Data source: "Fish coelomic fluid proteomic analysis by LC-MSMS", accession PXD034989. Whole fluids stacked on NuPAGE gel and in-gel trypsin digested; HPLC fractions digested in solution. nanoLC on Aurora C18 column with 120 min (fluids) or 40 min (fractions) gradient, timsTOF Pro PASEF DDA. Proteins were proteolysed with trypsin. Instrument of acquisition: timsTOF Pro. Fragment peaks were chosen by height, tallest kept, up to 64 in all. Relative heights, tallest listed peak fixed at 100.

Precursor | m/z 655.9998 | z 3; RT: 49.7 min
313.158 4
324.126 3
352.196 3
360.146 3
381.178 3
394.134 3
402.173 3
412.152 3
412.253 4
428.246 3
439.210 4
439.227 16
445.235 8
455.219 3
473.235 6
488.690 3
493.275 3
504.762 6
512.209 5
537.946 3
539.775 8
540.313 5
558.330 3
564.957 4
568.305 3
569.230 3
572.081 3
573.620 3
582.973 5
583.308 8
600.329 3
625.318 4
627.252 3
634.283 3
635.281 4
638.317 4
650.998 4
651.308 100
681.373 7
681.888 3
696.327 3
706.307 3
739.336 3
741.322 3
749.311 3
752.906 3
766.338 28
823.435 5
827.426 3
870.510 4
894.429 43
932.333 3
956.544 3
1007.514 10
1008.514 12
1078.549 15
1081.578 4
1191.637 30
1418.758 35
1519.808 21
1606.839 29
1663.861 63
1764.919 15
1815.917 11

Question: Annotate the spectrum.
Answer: 439.227 -> y3 +TYR | 651.308 -> y5 +PD | 766.338 -> y6 +D | 894.429 -> y7 +K | 1007.514 -> y8 +I | 1078.549 -> y9 +A | 539.775 -> y9++ | 1191.637 -> y10 +L | 681.373 -> y12++ +GL | 1418.758 -> y13 +G | 1519.808 -> y14 +T | 1606.839 -> y15 +S | 1663.861 -> y16 +G | 1764.919 -> y17 +T | 634.283 -> y5-NH3 | 749.311 -> y6-NH3 | 823.435 -> y16-H2O++ | 428.246 -> int AIKD | 1008.514 -> y8 iso1

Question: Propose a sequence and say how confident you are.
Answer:
1. GGSTGSTGGLLAIKDPDTYR 0.99

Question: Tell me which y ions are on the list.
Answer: y3, y5, y6, y7, y8, y9, y10, y12, y13, y14, y15, y16 and y17.